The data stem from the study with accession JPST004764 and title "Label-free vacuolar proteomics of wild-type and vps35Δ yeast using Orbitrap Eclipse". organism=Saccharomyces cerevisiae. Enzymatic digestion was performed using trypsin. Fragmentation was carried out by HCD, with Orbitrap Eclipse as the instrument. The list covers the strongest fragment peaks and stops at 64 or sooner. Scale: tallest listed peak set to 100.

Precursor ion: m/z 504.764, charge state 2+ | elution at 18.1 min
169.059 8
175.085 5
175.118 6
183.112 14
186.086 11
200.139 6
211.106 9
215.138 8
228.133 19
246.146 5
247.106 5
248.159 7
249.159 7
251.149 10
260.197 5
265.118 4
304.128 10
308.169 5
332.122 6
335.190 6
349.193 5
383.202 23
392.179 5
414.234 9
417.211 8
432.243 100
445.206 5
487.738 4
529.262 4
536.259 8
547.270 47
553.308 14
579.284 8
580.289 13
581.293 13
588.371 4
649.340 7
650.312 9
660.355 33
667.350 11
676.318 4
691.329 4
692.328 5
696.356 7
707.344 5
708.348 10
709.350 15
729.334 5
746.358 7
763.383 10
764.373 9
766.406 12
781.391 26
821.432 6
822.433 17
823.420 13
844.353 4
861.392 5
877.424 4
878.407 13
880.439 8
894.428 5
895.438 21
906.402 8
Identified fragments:
- 200.139: a2
- 211.106: b2-17
- 228.133: b2
- 246.146: y2
- 308.169: int GIH
- 383.202: y3
- 553.308: y5
- 667.350: y6
- 746.358: b7-17
- 763.383: b7
- 764.373: y7-17
- 781.391: y7
- 878.407: y8-17
- 895.438: y8
First choice: LNNNGIHIN 99%
Modifications: none
Molecular formula: C42H69N15O14
Calculated mass: 1007.5148 Da
Bonds covered: 6 of 8
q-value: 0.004
Neutral mass: 1007.513 Da
Order taken from the database: G5-I6, I8-N9